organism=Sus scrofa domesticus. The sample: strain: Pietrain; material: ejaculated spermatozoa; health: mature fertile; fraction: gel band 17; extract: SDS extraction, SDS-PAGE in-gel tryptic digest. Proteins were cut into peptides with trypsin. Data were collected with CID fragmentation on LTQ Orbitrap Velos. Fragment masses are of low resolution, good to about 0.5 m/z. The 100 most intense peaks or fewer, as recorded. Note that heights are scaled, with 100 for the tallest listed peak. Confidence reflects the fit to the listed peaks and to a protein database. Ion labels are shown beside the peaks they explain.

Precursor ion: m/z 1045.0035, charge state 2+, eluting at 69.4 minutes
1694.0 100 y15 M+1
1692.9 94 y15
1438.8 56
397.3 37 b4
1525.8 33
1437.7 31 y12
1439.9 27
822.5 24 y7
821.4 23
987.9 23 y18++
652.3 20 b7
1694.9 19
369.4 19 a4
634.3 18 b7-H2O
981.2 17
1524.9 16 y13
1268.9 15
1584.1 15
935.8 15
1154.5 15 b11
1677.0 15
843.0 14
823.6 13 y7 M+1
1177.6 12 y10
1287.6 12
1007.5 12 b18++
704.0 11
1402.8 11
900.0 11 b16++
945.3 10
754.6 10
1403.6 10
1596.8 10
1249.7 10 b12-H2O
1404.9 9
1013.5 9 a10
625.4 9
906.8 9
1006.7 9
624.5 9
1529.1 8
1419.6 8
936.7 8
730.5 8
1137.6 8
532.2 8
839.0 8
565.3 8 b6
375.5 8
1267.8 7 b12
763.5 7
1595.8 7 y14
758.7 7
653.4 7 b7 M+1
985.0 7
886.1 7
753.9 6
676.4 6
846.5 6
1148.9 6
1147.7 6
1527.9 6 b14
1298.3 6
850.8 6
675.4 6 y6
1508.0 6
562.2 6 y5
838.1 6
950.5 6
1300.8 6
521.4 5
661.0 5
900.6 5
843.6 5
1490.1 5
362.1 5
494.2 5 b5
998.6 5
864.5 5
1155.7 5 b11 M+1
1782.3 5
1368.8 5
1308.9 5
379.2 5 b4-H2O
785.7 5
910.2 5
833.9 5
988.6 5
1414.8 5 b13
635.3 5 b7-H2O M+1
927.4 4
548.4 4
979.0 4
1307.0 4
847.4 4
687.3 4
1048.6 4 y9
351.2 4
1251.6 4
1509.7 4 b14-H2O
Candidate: DSGHPASPYEIIFLRDSQG
Confidence: very strong, 99%
Alternatives: none found
PTMs: none | Chemical formula: C92H137N25O31 | Theoretical neutral mass: 2087.9912 Da | Matched intensity: 46% | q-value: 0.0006 | Precursor neutral mass: 2087.992 Da